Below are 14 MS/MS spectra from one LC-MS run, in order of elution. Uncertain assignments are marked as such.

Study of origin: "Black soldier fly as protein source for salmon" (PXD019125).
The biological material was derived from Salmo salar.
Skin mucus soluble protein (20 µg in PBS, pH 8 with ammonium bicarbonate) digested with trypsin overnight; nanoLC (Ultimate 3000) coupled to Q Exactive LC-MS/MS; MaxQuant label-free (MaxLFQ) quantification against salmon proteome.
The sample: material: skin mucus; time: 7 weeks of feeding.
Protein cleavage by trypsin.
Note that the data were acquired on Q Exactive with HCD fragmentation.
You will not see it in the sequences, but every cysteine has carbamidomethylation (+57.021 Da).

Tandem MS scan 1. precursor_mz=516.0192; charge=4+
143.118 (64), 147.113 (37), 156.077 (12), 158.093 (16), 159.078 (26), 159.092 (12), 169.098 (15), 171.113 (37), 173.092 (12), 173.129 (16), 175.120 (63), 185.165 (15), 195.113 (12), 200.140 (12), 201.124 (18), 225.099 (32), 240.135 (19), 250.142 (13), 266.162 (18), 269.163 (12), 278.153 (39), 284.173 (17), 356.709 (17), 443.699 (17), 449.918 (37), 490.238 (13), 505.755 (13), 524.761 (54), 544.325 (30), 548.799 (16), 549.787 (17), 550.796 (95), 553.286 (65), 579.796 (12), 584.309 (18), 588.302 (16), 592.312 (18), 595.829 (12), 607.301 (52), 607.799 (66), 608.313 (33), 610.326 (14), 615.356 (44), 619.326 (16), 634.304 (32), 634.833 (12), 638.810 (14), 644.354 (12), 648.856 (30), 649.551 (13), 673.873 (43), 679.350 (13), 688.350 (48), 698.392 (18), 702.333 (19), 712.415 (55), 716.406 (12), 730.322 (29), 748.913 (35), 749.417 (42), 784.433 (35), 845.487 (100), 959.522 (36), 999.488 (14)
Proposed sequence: ASGNYATVISHNPETKKSR as its M+1 isotope
How sure: 99%
Peak annotations:
- 158.093: y(1)-NH3
- 159.078: b(2)
- 175.120: y(1)
- 548.799: y(9)^2+
- 592.312: y(10)^2+
- 648.856: y(11)^2+
- 698.392: y(12)^2+
- 748.913: y(13)^2+
- 749.417: y(13)^2+ isotope
- 784.433: y(14)^2+
- 845.487: y(7)
- 959.522: y(8)

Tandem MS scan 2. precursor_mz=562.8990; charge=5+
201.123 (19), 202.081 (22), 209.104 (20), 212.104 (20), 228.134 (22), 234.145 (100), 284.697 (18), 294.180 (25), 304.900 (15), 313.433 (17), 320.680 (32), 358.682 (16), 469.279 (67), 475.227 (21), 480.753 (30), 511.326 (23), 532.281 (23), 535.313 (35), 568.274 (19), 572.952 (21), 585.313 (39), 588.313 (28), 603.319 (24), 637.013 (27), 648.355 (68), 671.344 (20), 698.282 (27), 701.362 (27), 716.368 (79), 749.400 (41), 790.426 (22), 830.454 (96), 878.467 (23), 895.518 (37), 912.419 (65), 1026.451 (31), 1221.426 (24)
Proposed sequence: SNIRNMSVIAHVDHGKSTLTDSLVSK as its M+1 isotope
How sure: 60%
Peak annotations:
- 202.081: b(2)
- 234.145: y(2)
- 358.682: b(6)^2+
- 568.274: b(5)-NH3
- 585.313: b(5)
- 603.319: b(11)-H2O^2+
- 648.355: y(6)
- 749.400: y(7)

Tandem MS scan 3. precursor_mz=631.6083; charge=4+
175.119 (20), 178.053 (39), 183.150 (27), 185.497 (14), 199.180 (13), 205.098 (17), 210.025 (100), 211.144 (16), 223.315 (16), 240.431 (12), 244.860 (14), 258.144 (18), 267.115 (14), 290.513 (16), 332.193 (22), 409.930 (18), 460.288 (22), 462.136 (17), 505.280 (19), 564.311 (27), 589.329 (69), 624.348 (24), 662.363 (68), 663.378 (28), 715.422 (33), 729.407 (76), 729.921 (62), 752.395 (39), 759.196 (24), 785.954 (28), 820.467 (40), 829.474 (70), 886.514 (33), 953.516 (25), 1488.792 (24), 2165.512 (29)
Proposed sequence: RIQTYLQSTRPIISLYEKQGK as its M+1 isotope
How sure: 90%
Peak annotations:
- 183.150: int(PI-CO)
- 211.144: int(PI)
- 258.144: int(EK)
- 332.193: y(3)
- 460.288: y(4)
- 589.329: y(5)
- 624.348: b(10)^2+
- 662.363: b(5)
- 752.395: y(6)
- 785.954: b(13)^2+
- 820.467: b(14)-H2O^2+
- 829.474: b(14)^2+

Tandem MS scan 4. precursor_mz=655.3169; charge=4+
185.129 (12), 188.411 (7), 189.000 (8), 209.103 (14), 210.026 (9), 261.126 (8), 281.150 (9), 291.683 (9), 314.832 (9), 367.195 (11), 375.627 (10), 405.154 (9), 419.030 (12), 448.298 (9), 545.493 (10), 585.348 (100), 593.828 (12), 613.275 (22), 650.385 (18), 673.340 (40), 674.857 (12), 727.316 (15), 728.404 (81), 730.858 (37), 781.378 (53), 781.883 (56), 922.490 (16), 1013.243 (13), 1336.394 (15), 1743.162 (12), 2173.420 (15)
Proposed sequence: AHFEQWGSLTDCVVMRDPANKR as its M+1 isotope
How sure: 90%
Peak annotations:
- 209.103: b(2)
- 585.348: y(5)
- 613.275: b(5)
- 673.340: y(11)^2+
- 730.858: y(12)^2+
- 781.378: y(13)^2+
- 781.883: y(13)^2+ isotope

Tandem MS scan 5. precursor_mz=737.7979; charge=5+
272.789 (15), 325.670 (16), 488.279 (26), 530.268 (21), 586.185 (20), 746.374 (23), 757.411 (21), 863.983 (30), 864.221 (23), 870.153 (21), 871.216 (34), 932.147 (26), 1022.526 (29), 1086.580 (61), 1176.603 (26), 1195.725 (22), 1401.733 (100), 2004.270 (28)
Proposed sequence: ACGVSRPVIATSVTIKEGSQLKPQIQSTQMAIER as its M+1 isotope
How sure: 60%
Peak annotations:
- 488.279: y(4)
- 1022.526: y(18)^2+
- 1086.580: y(19)^2+
- 1176.603: y(10)
- 1401.733: y(12)

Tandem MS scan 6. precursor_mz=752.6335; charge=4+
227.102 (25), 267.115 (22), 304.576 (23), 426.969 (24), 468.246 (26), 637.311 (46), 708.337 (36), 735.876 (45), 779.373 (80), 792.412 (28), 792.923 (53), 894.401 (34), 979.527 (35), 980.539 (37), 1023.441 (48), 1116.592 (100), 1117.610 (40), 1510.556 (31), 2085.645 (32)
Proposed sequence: TGIYRQLFHPEQLITGKEDAANNYAR as its M+2 isotope
How sure: 90%
Peak annotations:
- 227.102: int(PE)
- 708.337: y(6)
- 735.876: b(12)^2+
- 779.373: y(7)
- 792.412: b(13)^2+
- 894.401: y(8)
- 979.527: b(8)
- 980.539: b(8) isotope
- 1023.441: y(9)
- 1116.592: b(9)

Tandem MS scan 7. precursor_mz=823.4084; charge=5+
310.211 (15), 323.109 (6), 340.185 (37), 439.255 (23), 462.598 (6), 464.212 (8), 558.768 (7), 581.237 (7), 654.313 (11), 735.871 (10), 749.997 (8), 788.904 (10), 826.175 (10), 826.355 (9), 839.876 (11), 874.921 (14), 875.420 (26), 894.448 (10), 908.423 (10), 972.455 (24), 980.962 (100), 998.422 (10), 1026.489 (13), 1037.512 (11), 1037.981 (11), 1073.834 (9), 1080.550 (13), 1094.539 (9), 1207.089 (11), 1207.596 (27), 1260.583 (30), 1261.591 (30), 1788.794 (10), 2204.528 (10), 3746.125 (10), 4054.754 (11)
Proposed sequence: YASICQMHGIVPIVEPEILPDGDHDLKRCQYVTEK as its M+2 isotope
How sure: 60%
Peak annotations:
- 310.211: int(IVP)
- 340.185: int(PEI)
- 439.255: int(PIVE)
- 464.212: y(7)^2+
- 654.313: y(16)^3+
- 735.871: b(13)^2+
- 788.904: y(12)^2+
- 874.921: y(14)^2+
- 875.420: y(14)^2+ isotope
- 972.455: y(16)-NH3^2+
- 980.962: y(16)^2+
- 1037.512: y(17)^2+
- 1207.089: y(20)^2+
- 1207.596: y(20)^2+ isotope
- 1260.583: b(11)
- 1261.591: b(11) isotope

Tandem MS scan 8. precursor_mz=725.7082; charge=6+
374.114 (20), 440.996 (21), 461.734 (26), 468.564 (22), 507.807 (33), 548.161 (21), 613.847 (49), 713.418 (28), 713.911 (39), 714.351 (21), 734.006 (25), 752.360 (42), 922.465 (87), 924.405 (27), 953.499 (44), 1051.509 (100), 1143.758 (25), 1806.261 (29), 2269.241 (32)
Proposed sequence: KLHDEEVAELQAQIQDHHVQIDMDVAKPDLTAALRDVR as its M+2 isotope
How sure: 55%
Peak annotations:
- 461.734: b(8)^2+
- 507.807: y(9)^2+
- 613.847: y(11)^2+
- 713.418: y(13)^2+
- 752.360: b(6)
- 922.465: b(8)
- 1051.509: b(9)

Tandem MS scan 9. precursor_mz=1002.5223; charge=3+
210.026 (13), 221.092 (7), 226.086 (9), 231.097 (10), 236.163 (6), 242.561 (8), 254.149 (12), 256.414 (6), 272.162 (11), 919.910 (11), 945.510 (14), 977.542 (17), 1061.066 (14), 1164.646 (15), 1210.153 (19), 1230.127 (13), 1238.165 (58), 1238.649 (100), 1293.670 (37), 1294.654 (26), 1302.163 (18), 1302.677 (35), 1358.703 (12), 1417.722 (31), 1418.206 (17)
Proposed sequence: AVTEQGGELSNEERNLLSVAYKN[Deamidated]VVGAR as its M+1 isotope
How sure: 30%
Other candidates: AVTEQGGELSNEERN[Deamidated]LLSVAYKNVVGAR as its M+1 isotope, 20%; AVTEQGGELSNEERNLLSVAYKNVVGAR as its M+2 isotope, 15%; AVTEQGGELSN[Deamidated]EERNLLSVAYKNVVGAR as its M+1 isotope, 15%
Either deamidation, or the instrument picked a heavier isotope.
Peak annotations under the best match:
- 231.097: int(TE)
- 254.149: b(3)-H2O
- 272.162: b(3)
- 1164.646: y(11)
- 1210.153: y(22)^2+
- 1230.127: y(23)-NH3^2+
- 1238.649: y(23)^2+
- 1293.670: y(24)-H2O^2+
- 1302.163: b(24)^2+
- 1302.677: y(24)^2+
- 1358.703: y(25)-NH3^2+
- 1417.722: y(26)^2+

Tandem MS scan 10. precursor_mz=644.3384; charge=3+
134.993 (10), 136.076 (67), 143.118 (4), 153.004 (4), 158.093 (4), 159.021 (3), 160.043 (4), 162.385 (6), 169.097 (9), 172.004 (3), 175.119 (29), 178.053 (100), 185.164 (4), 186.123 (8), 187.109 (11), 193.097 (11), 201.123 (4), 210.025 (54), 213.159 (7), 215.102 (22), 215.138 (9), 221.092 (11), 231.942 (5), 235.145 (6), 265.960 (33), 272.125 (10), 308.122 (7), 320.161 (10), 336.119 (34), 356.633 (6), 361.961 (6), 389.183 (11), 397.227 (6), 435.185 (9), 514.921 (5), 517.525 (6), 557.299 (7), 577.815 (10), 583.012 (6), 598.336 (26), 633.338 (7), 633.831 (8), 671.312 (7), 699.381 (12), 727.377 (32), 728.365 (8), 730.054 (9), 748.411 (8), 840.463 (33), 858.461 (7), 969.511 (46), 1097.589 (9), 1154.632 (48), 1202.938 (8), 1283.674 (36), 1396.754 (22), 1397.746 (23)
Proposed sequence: VDGYVLEGKELEFYLR as its M+1 isotope
How sure: 99%
Peak annotations:
- 136.076: Y immonium
- 158.093: y(1)-NH3
- 175.119: y(1)
- 185.164: int(VL-CO)
- 186.123: int(GK)
- 187.109: a(2)
- 193.097: int(GY-CO)
- 213.159: int(VL)
- 215.102: b(2)
- 221.092: int(GY)
- 272.125: b(3)
- 320.161: int(GYV)
- 336.119: int(DGY)
- 435.185: b(4)
- 577.815: y(9)^2+
- 598.336: y(4)
- 633.338: y(10)-H2O^2+
- 633.831: y(10)-NH3^2+
- 727.377: y(5)
- 748.411: y(12)^2+
- 840.463: y(6)
- 858.461: y(14)^2+
- 969.511: y(7)
- 1097.589: y(8)
- 1154.632: y(9)
- 1283.674: y(10)
- 1396.754: y(11)
- 1397.746: y(11) isotope

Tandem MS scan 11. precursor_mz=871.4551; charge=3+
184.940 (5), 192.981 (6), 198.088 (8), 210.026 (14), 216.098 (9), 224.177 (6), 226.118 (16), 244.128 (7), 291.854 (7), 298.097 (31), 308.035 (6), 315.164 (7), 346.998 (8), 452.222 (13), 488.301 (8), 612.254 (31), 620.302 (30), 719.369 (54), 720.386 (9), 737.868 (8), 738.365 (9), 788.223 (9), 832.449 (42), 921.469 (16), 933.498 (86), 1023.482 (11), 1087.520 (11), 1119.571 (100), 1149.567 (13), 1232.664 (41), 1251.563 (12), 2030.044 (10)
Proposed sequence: NTVHCPTVNLDKLWTLVSEQTR as its M+1 isotope
How sure: 85%
Peak annotations:
- 198.088: b(2)-H2O
- 216.098: b(2)
- 244.128: int(DK)
- 298.097: int(HC)
- 315.164: b(3)
- 452.222: b(4)
- 612.254: b(5)
- 620.302: y(5)
- 719.369: y(6)
- 737.868: b(13)-H2O^2+
- 738.365: b(13)-NH3^2+
- 832.449: y(7)
- 933.498: y(8)
- 1023.482: b(9)
- 1119.571: y(9)
- 1232.664: y(10)
- 1251.563: b(11)

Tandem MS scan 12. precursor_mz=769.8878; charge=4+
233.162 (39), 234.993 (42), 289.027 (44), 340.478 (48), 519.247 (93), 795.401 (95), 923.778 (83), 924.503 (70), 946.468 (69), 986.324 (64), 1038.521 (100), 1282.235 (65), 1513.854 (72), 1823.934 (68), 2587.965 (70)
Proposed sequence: AVASQMDCNFLKVVSSSIVDKYIGESAR as its M+2 isotope
How sure: 55%
Peak annotations:
- 519.247: y(5)
- 795.401: y(7)
- 1038.521: y(9)

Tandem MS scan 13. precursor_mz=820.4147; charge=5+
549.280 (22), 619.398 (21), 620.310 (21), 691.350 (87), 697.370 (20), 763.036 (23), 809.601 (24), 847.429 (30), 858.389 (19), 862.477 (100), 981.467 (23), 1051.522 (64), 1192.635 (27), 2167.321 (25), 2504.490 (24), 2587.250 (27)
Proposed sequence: HVSPAGAAVGVPLSDEEAKVCMVNDMLKDLTPLATAYAR as its M+1 isotope
How sure: 55%
Other candidates: HVSPAGAAVGVPLSDEEAKVCMVN[Deamidated]DMLKDLTPLATAYAR, 5%
Either deamidation, or the instrument picked a heavier isotope.
Peak annotations under the best match:
- 549.280: b(6)
- 620.310: b(7)
- 691.350: b(8)
- 847.429: b(10)
- 862.477: y(8)

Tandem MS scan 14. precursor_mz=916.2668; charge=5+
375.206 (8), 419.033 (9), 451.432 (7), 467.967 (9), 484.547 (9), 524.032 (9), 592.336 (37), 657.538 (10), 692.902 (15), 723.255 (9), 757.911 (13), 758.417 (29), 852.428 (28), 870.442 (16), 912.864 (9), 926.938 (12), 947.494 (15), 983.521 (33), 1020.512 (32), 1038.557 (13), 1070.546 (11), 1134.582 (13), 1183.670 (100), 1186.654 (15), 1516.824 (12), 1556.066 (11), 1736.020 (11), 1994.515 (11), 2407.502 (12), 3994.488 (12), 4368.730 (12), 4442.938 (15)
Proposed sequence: FLTHGNVTIPGQQDRDLFVETMDAFNIMSIPEEERIGLLK as its M+3 isotope
How sure: 50%
Other candidates: FLTHGNVTIPGQQDRDLFVETMDAFN[Deamidated]IMSIPEEERIGLLK as its M+2 isotope, 10%
Either deamidation, or the instrument picked a heavier isotope.
Peak annotations under the best match:
- 592.336: y(10)^2+
- 757.911: y(13)^2+
- 758.417: y(13)^2+ isotope
- 852.428: b(8)-H2O
- 870.442: b(8)
- 983.521: b(9)
- 1020.512: b(18)^2+
- 1183.670: y(10)